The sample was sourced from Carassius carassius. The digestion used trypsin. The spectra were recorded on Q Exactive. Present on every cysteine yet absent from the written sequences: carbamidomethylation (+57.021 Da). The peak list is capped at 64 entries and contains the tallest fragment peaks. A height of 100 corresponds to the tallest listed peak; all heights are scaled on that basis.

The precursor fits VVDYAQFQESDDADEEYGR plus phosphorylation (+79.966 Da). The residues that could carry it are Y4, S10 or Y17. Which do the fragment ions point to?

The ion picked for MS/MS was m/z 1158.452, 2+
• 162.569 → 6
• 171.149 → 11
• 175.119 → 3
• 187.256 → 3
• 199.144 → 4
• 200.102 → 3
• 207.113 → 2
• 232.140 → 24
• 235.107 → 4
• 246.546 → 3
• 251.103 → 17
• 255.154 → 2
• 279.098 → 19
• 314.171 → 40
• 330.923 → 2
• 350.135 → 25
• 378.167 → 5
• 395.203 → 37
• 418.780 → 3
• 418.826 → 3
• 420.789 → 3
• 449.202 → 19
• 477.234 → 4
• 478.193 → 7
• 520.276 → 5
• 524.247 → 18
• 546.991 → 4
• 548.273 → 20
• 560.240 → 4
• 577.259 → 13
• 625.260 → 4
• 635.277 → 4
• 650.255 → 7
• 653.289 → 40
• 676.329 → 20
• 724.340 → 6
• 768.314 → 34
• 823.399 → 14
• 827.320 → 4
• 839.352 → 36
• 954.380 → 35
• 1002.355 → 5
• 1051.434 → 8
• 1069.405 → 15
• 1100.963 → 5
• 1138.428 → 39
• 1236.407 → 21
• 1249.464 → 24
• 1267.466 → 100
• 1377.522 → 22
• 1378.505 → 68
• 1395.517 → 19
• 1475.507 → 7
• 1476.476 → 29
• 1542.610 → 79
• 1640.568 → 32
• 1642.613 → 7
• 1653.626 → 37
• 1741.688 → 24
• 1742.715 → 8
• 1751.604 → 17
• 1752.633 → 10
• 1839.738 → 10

Modified at S10: VVDYAQFQES[Phospho]DDADEEYGR. b5 at 548.273, y10 at 1236.407 and y13 at 1640.568: consistent with S10, not with Y4. Agreement with y3 at 395.203, y5 at 653.289 and y7 at 839.352 is found for S10 but not for Y17.

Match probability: 0.99
Ions assigned:
y11-H3PO4 1267.466
y13-H3PO4 1542.610
b3 314.171
y5 653.289
y10-H3PO4 1138.428
y3 395.203
y7 839.352
y8 954.380
y6 768.314
y13 1640.568
y12-NH3 1476.476
int DYA 350.135
y15-H3PO4 1741.688
y2 232.140
y10 1236.407
b5 548.273
b6 676.329
y12-H3PO4 1395.517
int VDYA 449.202
int DY 279.098
y4 524.247
y14-NH3 1751.604
int DY-CO 251.103
y9 1069.405
b7 823.399
a2 171.149
y12-H2O 1475.507
int DYAQ 478.193
a5 520.276
int VDY 378.167
y5-H2O 635.277
b2 199.144
int YA 235.107
b4 477.234
y1 175.119
int AQ 200.102
int YA-CO 207.113